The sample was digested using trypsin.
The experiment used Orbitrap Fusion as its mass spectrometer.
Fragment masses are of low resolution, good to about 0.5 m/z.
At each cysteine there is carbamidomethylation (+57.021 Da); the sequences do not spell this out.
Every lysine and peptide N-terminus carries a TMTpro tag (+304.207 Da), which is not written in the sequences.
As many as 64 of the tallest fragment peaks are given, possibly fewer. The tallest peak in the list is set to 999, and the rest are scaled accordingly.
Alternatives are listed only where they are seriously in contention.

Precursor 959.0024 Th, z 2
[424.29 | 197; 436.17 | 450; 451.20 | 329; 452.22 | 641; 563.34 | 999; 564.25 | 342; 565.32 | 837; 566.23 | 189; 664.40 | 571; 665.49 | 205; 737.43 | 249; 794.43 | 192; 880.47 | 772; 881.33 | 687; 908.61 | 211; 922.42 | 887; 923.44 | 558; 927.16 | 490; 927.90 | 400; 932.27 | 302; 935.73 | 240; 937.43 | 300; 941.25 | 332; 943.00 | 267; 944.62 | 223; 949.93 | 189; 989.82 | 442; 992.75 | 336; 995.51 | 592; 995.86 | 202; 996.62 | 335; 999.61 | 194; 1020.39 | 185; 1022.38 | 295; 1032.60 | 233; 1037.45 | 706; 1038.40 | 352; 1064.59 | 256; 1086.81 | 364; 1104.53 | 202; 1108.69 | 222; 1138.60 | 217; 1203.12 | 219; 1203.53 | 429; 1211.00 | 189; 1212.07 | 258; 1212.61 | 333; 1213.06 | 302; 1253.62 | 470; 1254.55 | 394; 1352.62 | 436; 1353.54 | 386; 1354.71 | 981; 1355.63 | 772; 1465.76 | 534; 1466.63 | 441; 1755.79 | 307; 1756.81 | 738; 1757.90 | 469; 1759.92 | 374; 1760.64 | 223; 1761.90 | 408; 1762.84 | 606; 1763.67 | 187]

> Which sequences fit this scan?
FLVTDDIMDSSLTR - confident, 99%

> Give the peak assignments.
563.34 y5
922.42 y8
1037.45 y9
1253.62 y11
1352.62 y12
1465.76 y13
452.22 b1
565.32 b2
664.40 b3
880.47 b5
995.51 b6
1108.69 b7
1354.71 b9
1020.39 y9-NH3
424.29 a1
737.43 a4
949.93 parent-H2O++
564.25 y5 iso1
566.23 b2 iso1
665.49 b3 iso1
923.44 y8 iso1
1038.40 y9 iso1
1254.55 y11 iso1
1353.54 y12 iso1
1355.63 b9 iso1
1466.63 y13 iso1

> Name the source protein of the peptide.
Farnesyl pyrophosphate synthase (FDPS, H9YVT1), residues 165 to 178 (other genes whose proteins hold it: 1).

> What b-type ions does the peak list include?
b1, b2, b3, b5, b6, b7 and b9.

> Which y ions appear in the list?
y5, y8, y9, y11, y12 and y13.